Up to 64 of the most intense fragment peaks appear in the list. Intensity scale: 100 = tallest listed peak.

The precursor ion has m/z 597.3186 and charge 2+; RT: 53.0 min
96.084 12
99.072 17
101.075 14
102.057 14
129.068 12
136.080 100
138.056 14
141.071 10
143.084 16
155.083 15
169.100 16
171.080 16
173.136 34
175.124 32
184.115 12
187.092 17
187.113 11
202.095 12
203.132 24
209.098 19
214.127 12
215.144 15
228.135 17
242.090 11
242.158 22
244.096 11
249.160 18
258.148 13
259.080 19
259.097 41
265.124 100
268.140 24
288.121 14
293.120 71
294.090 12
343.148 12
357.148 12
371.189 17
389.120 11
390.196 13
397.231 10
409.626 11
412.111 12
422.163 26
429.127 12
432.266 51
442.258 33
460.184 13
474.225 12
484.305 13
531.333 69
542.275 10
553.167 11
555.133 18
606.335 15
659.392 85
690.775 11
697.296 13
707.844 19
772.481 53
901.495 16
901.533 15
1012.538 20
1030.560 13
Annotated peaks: 175.124 = y1, 432.266 = y4, 531.333 = y5, 659.392 = y6, 772.481 = y7, 901.533 = y8, 1030.560 = y9, 293.120 = b2, 422.163 = b3, 442.258 = y8-H2O++, 1012.538 = y9-H2O, 136.080 = a1, 265.124 = a2, 228.135 = int QV, 242.158 = int LQ, 258.148 = int TVG, 259.097 = int EE, 101.075 = imm(Q), 102.057 = imm(E)
ID: YEELQVTVGR (firm, 99%)
Precursor error: +11.6 ppm
Backbone bonds with an ion: 7 of 9
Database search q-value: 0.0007
Precursor neutral mass: 1192.623 Da
Residues whose order the peaks leave open: T7-G9

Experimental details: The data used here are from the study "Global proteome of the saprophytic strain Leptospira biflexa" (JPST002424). Protein digestion was performed with trypsin. Analysis was carried out on Q Exactive.